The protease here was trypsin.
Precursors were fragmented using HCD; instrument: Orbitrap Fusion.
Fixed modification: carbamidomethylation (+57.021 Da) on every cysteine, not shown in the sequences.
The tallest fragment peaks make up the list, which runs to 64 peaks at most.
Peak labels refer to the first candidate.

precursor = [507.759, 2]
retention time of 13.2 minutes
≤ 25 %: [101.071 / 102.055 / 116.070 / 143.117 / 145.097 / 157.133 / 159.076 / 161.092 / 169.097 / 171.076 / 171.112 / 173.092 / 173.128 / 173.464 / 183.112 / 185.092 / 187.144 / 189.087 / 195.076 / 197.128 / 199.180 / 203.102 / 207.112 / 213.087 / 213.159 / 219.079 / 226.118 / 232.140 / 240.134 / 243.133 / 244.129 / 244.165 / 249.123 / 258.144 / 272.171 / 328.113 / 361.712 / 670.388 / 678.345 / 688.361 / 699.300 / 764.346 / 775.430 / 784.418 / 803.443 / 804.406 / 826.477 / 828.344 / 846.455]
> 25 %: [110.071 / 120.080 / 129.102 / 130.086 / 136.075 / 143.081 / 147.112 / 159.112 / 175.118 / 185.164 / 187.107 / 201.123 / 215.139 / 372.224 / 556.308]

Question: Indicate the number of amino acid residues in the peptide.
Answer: 9 amino acid residues.

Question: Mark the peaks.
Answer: 147.112 y1, 372.224 y3, 556.308 y5, 784.418 y7, 129.102 y1-H2O, 130.086 y1-NH3, 258.144 y2-NH3, 213.087 b2-H2O, 328.113 b3-H2O, 102.055 a1, 203.102 a2, 101.071 imm(Q)

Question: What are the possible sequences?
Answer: {"ETDLPSPQK": 0.99}

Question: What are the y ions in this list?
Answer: y1, y3, y5 and y7.

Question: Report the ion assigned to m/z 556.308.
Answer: The peak at m/z 556.308 is assigned to y5, which represents the last 5 residues (PSPQK), charge 1+.

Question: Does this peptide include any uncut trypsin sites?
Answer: No.